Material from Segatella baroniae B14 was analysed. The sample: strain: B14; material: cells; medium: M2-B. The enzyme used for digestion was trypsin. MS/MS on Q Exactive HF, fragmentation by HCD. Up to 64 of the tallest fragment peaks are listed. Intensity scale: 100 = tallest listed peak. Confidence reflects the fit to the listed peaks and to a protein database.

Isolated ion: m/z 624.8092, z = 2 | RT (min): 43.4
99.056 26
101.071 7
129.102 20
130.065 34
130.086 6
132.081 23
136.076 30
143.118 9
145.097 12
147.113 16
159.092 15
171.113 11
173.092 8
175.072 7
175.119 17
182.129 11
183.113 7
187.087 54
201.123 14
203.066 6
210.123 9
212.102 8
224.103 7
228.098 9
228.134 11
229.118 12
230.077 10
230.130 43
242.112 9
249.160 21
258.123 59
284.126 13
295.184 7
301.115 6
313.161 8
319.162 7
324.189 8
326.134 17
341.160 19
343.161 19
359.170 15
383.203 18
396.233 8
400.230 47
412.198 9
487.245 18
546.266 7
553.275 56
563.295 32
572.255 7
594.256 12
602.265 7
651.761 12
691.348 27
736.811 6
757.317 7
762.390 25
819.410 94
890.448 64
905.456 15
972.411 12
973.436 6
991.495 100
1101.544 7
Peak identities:
mz,ion
175.119,y_1 +R
400.230,y_3 +PQ
563.295,y_4 +Y
691.348,y_5 +Q
762.390,y_6 +A
819.410,y_7 +G
890.448,y_8 +A
991.495,y_9 +T
258.123,b_2 +AW
359.170,b_3 +T
383.203,y_3-NH3
546.266,y_4-NH3
487.245,y_9-H2O(2+)
341.160,b_3-H2O
412.198,b_4-H2O
230.130,a_2
145.097,int TA-CO
173.092,int TA
101.071,imm(Q)
136.076,imm(Y)
159.092,imm(W)
Sequence: AWTAGAQYPQR
Reliability: confident
PTMs: none
Theoretical neutral mass: 1247.6047 Da
Precursor mass error: -0.7 ppm
Share of listed intensity explained: 54%
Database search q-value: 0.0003
Source protein: Uncharacterized protein (PBR_1068, D8DUP8)
Protein positions: 106-116
Observed mass: 1247.604 Da
Stretches of unproven order: A1-W2, P9-Q10